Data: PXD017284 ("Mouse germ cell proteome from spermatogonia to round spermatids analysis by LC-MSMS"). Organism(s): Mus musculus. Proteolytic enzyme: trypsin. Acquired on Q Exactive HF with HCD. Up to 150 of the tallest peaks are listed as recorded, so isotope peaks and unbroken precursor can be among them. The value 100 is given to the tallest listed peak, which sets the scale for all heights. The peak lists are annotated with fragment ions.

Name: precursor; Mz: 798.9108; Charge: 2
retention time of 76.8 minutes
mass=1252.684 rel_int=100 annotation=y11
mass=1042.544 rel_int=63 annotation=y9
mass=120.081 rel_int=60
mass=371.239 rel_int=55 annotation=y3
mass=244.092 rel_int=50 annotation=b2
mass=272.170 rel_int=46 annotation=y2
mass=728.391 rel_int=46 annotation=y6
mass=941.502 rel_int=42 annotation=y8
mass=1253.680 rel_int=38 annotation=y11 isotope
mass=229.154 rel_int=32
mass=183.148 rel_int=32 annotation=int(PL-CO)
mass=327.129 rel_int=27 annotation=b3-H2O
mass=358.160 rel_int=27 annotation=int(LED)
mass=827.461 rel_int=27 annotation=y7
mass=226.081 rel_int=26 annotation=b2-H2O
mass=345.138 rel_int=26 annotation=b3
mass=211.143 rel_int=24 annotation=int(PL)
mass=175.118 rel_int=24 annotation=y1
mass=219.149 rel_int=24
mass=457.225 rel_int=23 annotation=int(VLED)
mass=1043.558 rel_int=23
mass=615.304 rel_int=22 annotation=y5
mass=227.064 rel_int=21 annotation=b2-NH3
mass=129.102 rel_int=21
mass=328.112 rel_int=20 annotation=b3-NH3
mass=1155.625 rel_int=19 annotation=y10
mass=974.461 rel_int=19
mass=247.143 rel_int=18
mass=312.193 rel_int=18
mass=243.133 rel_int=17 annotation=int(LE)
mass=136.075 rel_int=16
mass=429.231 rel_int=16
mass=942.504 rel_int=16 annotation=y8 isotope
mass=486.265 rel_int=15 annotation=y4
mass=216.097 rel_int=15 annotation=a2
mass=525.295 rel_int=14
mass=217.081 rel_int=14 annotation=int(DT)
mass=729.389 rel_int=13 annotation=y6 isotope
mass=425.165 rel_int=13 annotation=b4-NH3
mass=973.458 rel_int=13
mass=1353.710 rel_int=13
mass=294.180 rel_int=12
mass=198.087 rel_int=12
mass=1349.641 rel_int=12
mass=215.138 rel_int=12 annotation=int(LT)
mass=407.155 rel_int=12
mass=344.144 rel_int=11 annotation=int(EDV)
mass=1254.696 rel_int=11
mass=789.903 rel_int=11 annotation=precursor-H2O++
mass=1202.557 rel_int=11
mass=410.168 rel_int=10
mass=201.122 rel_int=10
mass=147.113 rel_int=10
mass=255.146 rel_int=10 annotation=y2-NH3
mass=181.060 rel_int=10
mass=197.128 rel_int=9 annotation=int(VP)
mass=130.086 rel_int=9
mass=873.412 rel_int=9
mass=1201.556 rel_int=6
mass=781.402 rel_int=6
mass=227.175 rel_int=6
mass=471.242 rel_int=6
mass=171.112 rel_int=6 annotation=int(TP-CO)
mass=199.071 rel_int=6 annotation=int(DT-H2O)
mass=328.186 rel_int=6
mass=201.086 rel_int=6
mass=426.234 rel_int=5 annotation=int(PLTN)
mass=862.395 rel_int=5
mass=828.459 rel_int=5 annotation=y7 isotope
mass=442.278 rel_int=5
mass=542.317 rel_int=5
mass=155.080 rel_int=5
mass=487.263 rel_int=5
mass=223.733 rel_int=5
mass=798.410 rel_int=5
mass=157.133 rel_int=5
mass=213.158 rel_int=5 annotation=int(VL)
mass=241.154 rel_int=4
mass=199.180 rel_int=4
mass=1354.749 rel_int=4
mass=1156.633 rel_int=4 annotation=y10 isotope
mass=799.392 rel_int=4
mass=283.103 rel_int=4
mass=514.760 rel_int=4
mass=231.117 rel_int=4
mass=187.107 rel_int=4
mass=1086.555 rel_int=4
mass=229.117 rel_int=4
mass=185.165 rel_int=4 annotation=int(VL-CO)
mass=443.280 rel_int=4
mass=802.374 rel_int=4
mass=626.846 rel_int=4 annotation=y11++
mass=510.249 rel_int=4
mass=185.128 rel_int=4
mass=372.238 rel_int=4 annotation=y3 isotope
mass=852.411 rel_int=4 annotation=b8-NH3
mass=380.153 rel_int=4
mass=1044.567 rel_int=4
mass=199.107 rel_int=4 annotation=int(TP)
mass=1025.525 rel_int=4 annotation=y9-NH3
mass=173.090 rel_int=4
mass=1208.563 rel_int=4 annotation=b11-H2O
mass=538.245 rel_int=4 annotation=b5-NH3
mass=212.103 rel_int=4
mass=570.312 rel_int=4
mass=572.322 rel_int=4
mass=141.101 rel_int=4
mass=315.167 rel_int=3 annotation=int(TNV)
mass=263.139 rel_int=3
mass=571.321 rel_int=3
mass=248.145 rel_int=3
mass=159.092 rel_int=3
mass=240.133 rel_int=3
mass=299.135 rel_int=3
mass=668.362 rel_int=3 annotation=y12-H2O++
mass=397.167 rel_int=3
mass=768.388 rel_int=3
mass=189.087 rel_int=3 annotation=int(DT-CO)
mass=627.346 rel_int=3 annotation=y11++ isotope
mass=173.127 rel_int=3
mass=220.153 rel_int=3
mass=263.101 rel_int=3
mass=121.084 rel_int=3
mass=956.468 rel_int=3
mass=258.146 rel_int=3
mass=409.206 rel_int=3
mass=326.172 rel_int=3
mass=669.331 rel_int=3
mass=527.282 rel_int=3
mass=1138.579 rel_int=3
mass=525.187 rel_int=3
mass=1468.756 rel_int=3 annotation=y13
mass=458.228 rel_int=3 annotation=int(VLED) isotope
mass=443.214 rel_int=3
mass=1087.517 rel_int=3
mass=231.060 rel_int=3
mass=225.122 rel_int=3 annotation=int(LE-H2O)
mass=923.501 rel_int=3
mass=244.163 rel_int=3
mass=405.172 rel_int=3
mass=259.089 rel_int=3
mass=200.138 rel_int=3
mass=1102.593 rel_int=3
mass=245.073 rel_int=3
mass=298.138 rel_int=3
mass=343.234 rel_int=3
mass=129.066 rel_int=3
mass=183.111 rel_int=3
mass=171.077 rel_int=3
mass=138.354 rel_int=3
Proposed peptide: QDTPLTNVLEDVPR
Conf.: high
Formula: C68H113N19O25 | Calculated mass: 1595.8155 Da | Bonds covered: 13 of 13 | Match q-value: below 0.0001 | Source protein: A-kinase anchor protein 13 (Akap13, E9Q394) | Protein positions: 742-755 | Taxon: Mus musculus | Neutral mass: 1595.807 Da | Residues whose order the peaks leave open: none